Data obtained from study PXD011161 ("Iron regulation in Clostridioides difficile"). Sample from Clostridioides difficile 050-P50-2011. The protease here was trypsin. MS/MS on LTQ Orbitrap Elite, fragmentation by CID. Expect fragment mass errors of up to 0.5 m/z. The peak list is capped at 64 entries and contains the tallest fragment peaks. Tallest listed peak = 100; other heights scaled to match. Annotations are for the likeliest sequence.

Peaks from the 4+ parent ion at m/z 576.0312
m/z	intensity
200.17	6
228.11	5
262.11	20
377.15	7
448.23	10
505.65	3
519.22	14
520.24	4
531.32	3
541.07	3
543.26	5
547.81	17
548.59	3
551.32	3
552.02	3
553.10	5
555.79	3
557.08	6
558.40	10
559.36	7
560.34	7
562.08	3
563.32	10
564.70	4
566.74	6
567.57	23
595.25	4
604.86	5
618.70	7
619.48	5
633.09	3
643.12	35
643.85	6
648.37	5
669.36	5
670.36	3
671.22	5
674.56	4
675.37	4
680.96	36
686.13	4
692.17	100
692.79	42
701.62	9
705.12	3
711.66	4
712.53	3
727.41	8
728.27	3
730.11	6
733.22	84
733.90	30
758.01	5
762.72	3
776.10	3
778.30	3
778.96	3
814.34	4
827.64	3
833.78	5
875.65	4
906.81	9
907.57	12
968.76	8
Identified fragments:
mz,ion
262.11,y2
377.15,y3
448.23,y4
519.22,y5
648.37,y6
701.62,y12^2
758.01,y13^2
814.34,y14^2
906.81,y16^2
643.12,y17^3
692.17,y18^3
228.11,b2
680.96,b18^3
200.17,a2
692.79,y12-H2O^2 or y12-NH3^2
520.24,y5 M+1
Candidates:
1. NLM(ox)DLAIIHKTEEEEAADSR	very high
Elemental formula: C95H157N27O37S
Calculated mass: 2300.0954 Da
Bonds covered: 11 of 19
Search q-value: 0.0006
Protein's organism: Clostridioides difficile
Precursor neutral mass: 2300.096 Da
Stretches of unproven order: N1-L2, L5-A6, H9-E14, S19-R20